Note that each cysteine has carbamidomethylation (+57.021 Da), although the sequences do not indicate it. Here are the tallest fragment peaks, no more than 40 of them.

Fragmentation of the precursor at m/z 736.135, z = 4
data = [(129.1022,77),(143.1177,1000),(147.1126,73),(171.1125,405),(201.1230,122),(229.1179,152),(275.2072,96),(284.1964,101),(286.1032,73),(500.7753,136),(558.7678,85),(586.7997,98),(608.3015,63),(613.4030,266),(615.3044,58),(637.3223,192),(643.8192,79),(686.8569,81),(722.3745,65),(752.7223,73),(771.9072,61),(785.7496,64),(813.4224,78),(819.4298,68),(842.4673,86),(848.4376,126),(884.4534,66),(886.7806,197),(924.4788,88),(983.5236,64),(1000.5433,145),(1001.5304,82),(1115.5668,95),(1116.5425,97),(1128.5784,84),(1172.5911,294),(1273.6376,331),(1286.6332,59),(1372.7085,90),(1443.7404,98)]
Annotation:
mz,ion
129.10,y1-H2O+
143.12,a2+
147.11,y1+
171.11,b2+
201.12,internal TV
229.12,internal ID
275.21,y2+
284.20,b3+
500.78,y10++
586.80,b11++
613.40,y6+
637.32,y13++
686.86,y14++
722.37,y15++
752.72,y22+++
771.91,y16++
785.75,y23+++
819.43,y24+++
842.47,y8+
848.44,y25+++
886.78,y26+++
924.48,y27+++
983.52,y10-NH3+
1000.54,y10+
1115.57,y11+
1128.58,y22++
1172.59,b11+
1273.64,y13+
1372.71,y14+
1443.74,y15+
Sequences that fit:
  GIIDSTVSDQRQVVAVTGDGTNDGPALKK [near certain, 99%]
Modified residues: none
Elemental formula: C123H209N37O46
Intensity explained: 87%
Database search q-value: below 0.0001
Protein: Plasma membrane calcium-transporting ATPase 1 (ATP2B1, P20020)
Position in protein: 779-807
Protein's organism: Homo sapiens
Neutral mass: 2940.511 Da
Order taken from the database: G1-I2, S8-R11, Q12-V13, T17-G18, G20-T21, N22-D23, G24-L27

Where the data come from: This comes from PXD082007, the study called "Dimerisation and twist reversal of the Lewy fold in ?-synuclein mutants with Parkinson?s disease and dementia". The origin of the sample is Homo sapiens. Sample details: material: brain; extract: sarkosyl-insoluble fraction; clinical group: Parkinson's disease; method: label-free LC-MS/MS, Q Exactive Plus. Proteolysis was carried out with trypsin. Fragmentation used: HCD.